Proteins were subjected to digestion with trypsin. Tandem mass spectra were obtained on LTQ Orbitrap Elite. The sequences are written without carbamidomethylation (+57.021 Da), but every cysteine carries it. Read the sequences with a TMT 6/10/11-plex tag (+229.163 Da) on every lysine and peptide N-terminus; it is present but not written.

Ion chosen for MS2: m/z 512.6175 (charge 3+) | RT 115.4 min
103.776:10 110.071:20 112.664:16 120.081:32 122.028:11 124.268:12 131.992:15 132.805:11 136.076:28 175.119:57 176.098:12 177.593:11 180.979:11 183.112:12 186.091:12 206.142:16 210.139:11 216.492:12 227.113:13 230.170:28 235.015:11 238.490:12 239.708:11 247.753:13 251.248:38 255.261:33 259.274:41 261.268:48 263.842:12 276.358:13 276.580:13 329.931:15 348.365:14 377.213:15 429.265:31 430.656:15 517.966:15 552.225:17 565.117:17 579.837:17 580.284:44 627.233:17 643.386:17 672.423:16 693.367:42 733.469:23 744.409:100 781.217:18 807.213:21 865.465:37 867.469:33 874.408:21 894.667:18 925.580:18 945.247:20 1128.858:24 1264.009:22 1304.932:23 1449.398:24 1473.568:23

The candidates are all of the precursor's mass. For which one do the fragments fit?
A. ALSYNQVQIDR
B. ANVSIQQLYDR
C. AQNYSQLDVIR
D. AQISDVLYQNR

Pick D, AQISDVLYQNR. The b and y ion matches total 1 for A, 1 for B, 2 for C and 5 for D.

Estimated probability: 98%
Assigned peaks:
immonium Y	136.076
y1	175.119
intact tag	230.170
b2	429.265
y4	580.284
y5	693.367
b5	744.409